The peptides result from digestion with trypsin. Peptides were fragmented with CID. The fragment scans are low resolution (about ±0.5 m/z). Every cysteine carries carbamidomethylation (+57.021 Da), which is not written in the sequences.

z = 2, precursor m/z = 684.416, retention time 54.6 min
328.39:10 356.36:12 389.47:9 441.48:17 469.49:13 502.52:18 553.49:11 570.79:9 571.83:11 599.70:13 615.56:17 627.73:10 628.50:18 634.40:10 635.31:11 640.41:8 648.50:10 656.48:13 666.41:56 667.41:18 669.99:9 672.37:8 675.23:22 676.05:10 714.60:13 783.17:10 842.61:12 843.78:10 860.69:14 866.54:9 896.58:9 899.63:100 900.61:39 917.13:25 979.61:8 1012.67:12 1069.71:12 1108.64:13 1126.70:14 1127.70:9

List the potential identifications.
IGAGGIGQVLLELK (confidence 0.99)

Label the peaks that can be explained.
328.39 = a5, 356.36 = b5, 389.47 = y3, 441.48 = a6 or y8-H2O 2+, 469.49 = b6, 502.52 = y4, 599.70 = y12 2+, 615.56 = y5, 714.60 = y6, 842.61 = y7, 866.54 = b10, 899.63 = y8, 900.61 = y8 isotope, 979.61 = b11, 1012.67 = y9, 1069.71 = y10, 1108.64 = b12, 1126.70 = y11, 1127.70 = y11 isotope

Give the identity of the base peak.
The annotation at m/z 899.63 is y8, which stands for the last 8 residues (GQVLLELK), charge 1+.

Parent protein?
Beta-adaptin appendage C-terminal subdomain domain-containing protein (CHLRE_11g478156v5, A0A2K3D8H2), residues 811 to 824.

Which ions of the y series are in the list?
y3, y4, y5, y6, y7, y8, y9, y10, y11 and y12.

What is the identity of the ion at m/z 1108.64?
For m/z 1108.64, the assignment is b12: the first 12 residues (IGAGGIGQVLLE), charge 1+.